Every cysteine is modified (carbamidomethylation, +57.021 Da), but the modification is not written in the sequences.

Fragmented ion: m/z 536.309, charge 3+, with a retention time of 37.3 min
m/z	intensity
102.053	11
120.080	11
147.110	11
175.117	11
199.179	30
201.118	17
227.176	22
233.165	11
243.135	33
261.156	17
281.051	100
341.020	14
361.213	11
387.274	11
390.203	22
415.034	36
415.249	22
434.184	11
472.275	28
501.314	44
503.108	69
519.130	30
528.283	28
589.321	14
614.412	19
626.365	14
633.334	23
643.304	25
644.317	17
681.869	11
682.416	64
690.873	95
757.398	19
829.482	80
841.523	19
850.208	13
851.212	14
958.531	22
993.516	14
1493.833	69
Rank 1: ILECHLNLLNVIR
Estimated confidence: 99%
Competing matches: n/a
Elemental formula: C71H123N21O19S
Theoretical neutral mass: 1605.9025 Da
Peak annotations: 175.117 (y1), 387.274 (y3), 501.314 (y4), 841.523 (y7), 626.365 (y10^2+), 690.873 (y11^2+), 1493.833 (y12), 227.176 (b2), 993.516 (b8), 681.869 (y11-H2O^2+), 199.179 (a2)

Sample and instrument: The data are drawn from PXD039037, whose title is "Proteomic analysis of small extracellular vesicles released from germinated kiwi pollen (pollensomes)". The sample derives from Actinidia chinensis. Sample details: material: extracellular vesicles from pollen; treatment: germinated pollen; medium: germination medium (10% sucrose, boric acid, calcium nitrate). Cleavage enzyme: trypsin. The measurements were made on TripleTOF 6600.